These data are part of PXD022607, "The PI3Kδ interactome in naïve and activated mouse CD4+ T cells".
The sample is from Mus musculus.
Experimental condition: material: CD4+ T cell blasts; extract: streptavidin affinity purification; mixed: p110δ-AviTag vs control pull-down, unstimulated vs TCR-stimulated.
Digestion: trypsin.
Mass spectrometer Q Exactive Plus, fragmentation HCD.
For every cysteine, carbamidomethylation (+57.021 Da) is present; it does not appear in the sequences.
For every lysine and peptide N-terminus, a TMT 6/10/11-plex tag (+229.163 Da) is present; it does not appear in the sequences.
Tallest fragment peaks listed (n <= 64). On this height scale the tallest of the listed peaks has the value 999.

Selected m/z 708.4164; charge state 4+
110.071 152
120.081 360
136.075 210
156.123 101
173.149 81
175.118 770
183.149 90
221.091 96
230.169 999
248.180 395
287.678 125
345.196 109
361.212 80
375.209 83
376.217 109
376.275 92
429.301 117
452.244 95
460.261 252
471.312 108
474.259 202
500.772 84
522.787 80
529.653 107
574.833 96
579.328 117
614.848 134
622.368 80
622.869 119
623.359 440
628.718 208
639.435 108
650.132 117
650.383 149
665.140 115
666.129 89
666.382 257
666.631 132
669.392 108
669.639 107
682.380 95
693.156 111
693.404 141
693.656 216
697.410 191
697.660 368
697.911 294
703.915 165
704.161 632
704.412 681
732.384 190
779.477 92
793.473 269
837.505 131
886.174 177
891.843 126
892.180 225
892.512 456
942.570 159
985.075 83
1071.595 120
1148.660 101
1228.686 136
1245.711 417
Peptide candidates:
1. DRTFPTPIAKPPVFTGKDR (very strong, 99%)
Calculated mass: 2829.6474 Da
Error: -3.8 ppm
Matched intensity: 54%
Bonds covered: 9 of 18
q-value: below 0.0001
Protein match: Lipoamide acyltransferase component of branched-chain alpha-keto acid dehydrogenase complex, mitochondrial (Dbt, P53395)
Residues whose order the peaks leave open: R2-F4, P5-T6, P12-D18
Assignments:
120.081  imm F
175.118  y1
230.169  whole tag
345.196  b1
375.209  b4++
429.301  internal-AK
474.259  b6++
522.787  b7++
574.833  y8++
579.328  b8++
614.848  b9++
622.368  y18++++
623.359  y9++
628.718  y13+++
639.435  internal-PIAK
703.915  parent-H2O++++
704.161  parent-NH3++++
704.412  parent-NH3++++ isotope
732.384  b4-NH3
793.473  b10++
837.505  y11++
886.174  b18+++
942.570  y13++
1148.660  y8
1228.686  b9
1245.711  y9